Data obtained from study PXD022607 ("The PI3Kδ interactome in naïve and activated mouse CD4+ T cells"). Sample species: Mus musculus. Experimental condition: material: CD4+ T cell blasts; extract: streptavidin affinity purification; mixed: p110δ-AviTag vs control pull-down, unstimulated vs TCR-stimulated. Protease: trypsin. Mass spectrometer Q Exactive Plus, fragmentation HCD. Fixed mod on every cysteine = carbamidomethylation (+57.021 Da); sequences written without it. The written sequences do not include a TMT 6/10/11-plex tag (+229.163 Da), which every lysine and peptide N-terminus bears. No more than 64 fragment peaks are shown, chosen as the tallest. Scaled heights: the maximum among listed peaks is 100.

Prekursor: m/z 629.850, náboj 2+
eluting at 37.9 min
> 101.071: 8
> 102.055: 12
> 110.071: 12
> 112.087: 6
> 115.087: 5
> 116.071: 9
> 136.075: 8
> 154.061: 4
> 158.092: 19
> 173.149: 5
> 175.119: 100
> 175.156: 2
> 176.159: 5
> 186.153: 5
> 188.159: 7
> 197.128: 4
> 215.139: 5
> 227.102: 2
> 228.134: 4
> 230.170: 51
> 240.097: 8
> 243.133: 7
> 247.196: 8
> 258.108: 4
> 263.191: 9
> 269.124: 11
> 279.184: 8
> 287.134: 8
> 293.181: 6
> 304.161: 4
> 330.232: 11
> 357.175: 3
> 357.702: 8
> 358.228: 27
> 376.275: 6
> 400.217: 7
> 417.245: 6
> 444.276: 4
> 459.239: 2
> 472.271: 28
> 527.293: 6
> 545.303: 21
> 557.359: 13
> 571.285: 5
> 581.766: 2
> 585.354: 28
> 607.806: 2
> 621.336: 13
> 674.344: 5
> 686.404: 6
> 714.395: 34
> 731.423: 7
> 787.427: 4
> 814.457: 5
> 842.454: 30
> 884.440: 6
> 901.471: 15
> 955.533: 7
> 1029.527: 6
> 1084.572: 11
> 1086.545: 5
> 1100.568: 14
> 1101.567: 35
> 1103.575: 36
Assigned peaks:
Imm-Q: 101.071
Imm-E: 102.055
Imm-R-NH3: 112.087
y1-NH3: 158.092
y1: 175.119
int(IE-CO): 215.139
int(NI): 228.134
cleaved tag: 230.170
int(EQ-H2O): 240.097
int(IE): 243.133
int(EQ): 258.108
y2-NH3: 287.134
y2: 304.161
a1: 330.232
int(NIE): 357.175
b1: 358.228
y3-NH3: 400.217
y3: 417.245
a2: 444.276
b2: 472.271
y4-H2O: 527.293
y4: 545.303
a3: 557.359
b3: 585.354
prec-NH3++: 621.336
y5: 674.344
a4: 686.404
b4: 714.395
y6: 787.427
a5: 814.457
b5: 842.454
y7-NH3: 884.440
y7: 901.471
b6: 955.533
b7: 1084.572
Proposed peptide: QNIEQLER
Confidence in the match: 0.99
Formula: C50[13C]4H92N15[15N]O18
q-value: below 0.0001
Observed mass: 1257.685 Da
Order taken from the database: none